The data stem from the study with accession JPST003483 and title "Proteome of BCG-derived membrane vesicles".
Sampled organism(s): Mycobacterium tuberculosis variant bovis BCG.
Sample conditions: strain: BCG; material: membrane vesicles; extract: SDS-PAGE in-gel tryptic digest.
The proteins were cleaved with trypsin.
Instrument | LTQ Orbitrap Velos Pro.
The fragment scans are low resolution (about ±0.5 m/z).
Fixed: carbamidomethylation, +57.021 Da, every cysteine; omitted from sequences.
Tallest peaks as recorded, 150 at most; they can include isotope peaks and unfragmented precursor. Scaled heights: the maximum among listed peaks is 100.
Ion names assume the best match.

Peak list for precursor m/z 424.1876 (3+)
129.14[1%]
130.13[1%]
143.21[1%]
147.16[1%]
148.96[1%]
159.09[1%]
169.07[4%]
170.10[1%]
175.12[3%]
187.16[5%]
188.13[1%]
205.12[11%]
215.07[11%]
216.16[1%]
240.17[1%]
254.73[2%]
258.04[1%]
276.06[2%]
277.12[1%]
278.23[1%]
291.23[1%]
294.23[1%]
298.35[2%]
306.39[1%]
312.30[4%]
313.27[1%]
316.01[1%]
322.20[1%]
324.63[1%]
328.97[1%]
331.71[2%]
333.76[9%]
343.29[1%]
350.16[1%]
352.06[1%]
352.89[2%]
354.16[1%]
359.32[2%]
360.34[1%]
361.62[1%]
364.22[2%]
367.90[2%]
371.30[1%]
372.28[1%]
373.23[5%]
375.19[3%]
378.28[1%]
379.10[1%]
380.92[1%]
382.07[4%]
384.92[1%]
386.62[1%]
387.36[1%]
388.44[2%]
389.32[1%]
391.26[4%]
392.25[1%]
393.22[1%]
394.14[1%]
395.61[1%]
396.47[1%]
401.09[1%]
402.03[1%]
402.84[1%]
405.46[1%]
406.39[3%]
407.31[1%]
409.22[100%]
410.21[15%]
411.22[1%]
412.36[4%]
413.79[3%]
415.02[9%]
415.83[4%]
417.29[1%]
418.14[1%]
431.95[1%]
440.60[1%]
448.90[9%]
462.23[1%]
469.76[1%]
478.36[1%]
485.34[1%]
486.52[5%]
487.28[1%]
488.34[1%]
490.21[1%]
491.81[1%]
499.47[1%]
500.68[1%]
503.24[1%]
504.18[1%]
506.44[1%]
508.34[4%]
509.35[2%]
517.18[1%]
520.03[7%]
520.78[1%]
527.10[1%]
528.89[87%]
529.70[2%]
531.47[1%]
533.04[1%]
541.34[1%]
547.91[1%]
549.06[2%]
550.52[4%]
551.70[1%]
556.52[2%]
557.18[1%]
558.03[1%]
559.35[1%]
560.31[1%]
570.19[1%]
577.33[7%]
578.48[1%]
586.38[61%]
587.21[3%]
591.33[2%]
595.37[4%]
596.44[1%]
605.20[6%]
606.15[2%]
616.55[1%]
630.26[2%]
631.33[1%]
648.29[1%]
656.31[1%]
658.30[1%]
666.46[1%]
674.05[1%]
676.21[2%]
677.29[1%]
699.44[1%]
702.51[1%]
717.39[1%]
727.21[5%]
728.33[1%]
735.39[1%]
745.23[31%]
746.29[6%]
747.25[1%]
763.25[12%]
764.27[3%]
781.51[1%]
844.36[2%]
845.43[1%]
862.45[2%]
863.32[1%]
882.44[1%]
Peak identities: 175.12 y(1); 312.30 y(2); 409.22 y(3); 205.12 y(3)^2; 508.34 y(4); 254.73 y(4)^2; 595.37 y(5); 333.76 y(6)^2; 448.90 y(8)^2; 528.89 y(9)^2; 586.38 y(10)^2; 215.07 b(2); 375.19 b(3); 605.20 b(5); 763.25 b(7); 862.45 b(8); 745.23 b(7)-H2O; 373.23 b(7)-H2O^2; 844.36 b(8)-H2O; 187.16 a(2); 410.21 y(3)+i; 509.35 y(4)+i; 596.44 y(5)+i; 606.15 b(5)+i; 746.29 b(7)-H2O+i; 764.27 b(7)+i; 845.43 b(8)-H2O+i; 863.32 b(8)+i
Likeliest peptide: VDCDDASVPHR, probability 99%
PTMs: only the fixed ones
Molecular formula: C50H79N17O20S
Calculated monoisotopic mass: 1269.5408 Da
Bonds covered: 9 of 10
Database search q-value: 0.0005
Protein's organism: Mycobacterium tuberculosis
Stretches of unproven order: none